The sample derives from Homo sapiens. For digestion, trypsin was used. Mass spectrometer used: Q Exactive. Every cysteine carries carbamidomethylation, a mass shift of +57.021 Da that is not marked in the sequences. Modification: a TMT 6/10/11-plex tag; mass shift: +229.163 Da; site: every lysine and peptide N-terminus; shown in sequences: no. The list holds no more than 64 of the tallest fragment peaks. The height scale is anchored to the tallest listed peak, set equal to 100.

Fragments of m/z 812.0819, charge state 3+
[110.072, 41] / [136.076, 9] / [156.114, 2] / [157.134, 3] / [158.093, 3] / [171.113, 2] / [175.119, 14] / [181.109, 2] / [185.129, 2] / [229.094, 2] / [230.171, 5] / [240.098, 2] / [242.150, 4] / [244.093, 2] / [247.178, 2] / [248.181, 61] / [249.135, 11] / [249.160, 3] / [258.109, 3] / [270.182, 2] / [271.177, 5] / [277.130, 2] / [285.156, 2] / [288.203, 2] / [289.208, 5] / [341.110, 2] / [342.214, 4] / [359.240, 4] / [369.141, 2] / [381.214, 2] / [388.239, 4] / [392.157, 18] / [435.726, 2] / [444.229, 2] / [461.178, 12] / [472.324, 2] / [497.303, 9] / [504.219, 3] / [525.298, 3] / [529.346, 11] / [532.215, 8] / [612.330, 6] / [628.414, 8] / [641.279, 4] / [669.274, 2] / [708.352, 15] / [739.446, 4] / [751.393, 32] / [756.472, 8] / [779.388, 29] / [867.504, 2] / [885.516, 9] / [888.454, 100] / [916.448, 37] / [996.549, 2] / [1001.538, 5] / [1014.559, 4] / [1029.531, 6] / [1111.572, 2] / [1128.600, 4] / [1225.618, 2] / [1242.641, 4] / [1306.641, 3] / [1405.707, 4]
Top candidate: HIDSAYLYNNEEQVGLAIR
Confidence: 0.90
Formula: C105[13C]4H169N28[15N]O34
Monoisotopic mass: 2433.2491 Da
Share of listed intensity explained: 37%
Bonds covered: 12 of 18
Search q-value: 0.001
Protein match: Aldo-keto reductase family 1 member C4 (AKR1C4, P17516)
Neutral mass: 2433.224 Da
Annotated peaks:
Imm-H: 110.07
Imm-Y: 136.08
y(1)-NH3: 158.09
y(1): 175.12
tag ion: 230.17
internal-GLA: 242.15
internal-VGL: 270.18
y(2)-NH3: 271.18
internal-QVG: 285.16
y(2): 288.20
y(3)-NH3: 342.21
y(3): 359.24
internal-YNN: 392.16
y(4): 472.32
y(5): 529.35
y(6): 628.41
y(7)-NH3: 739.45
y(13)-NH3 2+: 751.39
y(7): 756.47
y(8)-H2O: 867.50
y(8): 885.52
y(9)-H2O: 996.55
y(9): 1014.56
y(10)-NH3: 1111.57
y(10): 1128.60
y(11)-NH3: 1225.62
y(11): 1242.64
y(12): 1405.71